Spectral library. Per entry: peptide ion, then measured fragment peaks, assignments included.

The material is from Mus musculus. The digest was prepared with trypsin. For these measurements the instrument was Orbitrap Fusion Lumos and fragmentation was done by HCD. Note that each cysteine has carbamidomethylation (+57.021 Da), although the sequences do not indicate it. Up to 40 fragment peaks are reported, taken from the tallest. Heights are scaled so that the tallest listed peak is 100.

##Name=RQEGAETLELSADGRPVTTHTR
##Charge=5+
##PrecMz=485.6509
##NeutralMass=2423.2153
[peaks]
[175.119, 22.5] = y1
[187.143, 17.7] = int(TL-CO)
[197.128, 10.9] = int(PV)
[201.122, 8.5] = int(LS)
[215.139, 39.3] = int(TL)
[243.134, 16.5] = int(LE)
[285.166, 8.2] = b2
[414.211, 10.0] = b3
[414.739, 15.5]
[420.222, 17.2]
[421.720, 18.9]
[424.193, 8.6]
[433.223, 9.8] = y12^3
[437.271, 11.6]
[463.728, 9.8]
[471.236, 23.0] = b4
[512.786, 51.5] = y9^2
[514.273, 23.2] = y4
[529.309, 15.1]
[542.270, 35.6] = b5
[570.300, 52.6] = y10^2
[571.295, 15.1]
[605.818, 41.2] = y11^2
[640.332, 8.5] = y12-H2O^2
[640.831, 9.2] = y12-H2O^2 isotope
[642.290, 8.9]
[643.307, 14.6]
[649.334, 100.0] = y12^2
[655.318, 8.9]
[671.311, 48.8] = b6
[705.878, 32.1] = y13^2
[745.385, 13.7]
[754.348, 27.8] = b7-H2O
[755.366, 11.5]
[761.390, 12.3] = y14-H2O^2
[770.398, 24.0] = y14^2
[770.900, 28.5] = y14^2 isotope
[772.358, 26.4] = b7
[811.443, 16.8] = y7
[885.437, 8.9] = b8
//
Estimated confidence: 99%

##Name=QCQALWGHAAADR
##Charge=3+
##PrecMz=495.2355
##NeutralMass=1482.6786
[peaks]
[129.066, 33.2]
[129.102, 100.0]
[130.086, 22.3]
[136.075, 42.6]
[147.113, 37.2]
[159.091, 26.9] = W immonium
[175.119, 59.7] = y1
[183.112, 16.1]
[185.056, 18.9]
[187.144, 75.7]
[201.123, 20.6]
[204.134, 31.2]
[215.139, 32.3]
[231.113, 15.5]
[235.118, 19.7]
[320.662, 32.6] = y6^2
[341.188, 14.9]
[349.174, 28.6] = y7^2
[398.178, 37.8]
[400.132, 14.8] = b3-NH3
[432.221, 29.2] = y4
[442.211, 22.5] = y8^2
[482.226, 50.4]
[489.232, 19.4] = precursor-H2O^3
[503.258, 52.4] = y5
[507.310, 14.5]
[510.279, 27.2]
[567.361, 25.9]
[583.270, 18.1] = b5-H2O
[589.789, 27.3] = y11-NH3^2
[602.302, 14.6]
[620.387, 22.4]
[649.302, 15.1]
[681.350, 18.7]
[697.337, 54.5] = y7
[774.383, 26.0]
[775.382, 85.1]
[781.427, 14.9]
[852.469, 19.9]
[883.417, 16.3] = y8
//
Estimated confidence: 99%

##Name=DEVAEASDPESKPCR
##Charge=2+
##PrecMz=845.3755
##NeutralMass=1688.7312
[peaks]
[147.112, 13.8]
[157.097, 21.4]
[169.097, 11.0]
[180.113, 13.9]
[185.091, 23.1]
[198.123, 9.6]
[200.139, 10.2]
[201.087, 13.8] = int(AE)
[217.082, 18.1] = a2
[218.149, 24.7]
[224.103, 16.5]
[238.118, 18.7]
[240.134, 16.8]
[245.076, 57.7] = b2
[256.129, 37.0]
[327.166, 44.3]
[329.182, 17.7]
[344.145, 34.9] = b3
[355.160, 12.6]
[415.181, 18.0] = b4
[424.181, 10.0]
[426.235, 23.4]
[432.203, 27.3] = y3
[437.217, 11.4] = y7^2
[483.257, 17.5]
[515.283, 37.4]
[534.269, 17.5]
[552.279, 17.1]
[584.304, 23.6]
[603.295, 9.2]
[647.327, 13.5] = y5
[873.425, 100.0] = y7
[1066.556, 11.9]
[1067.539, 10.6]
[1075.485, 19.5] = y9
[1146.519, 20.2] = y10
[1275.560, 11.4] = y11
[1276.568, 14.0] = y11 isotope
[1346.594, 12.5] = y12
[1347.604, 13.0] = y12 isotope
//
Estimated confidence: 99%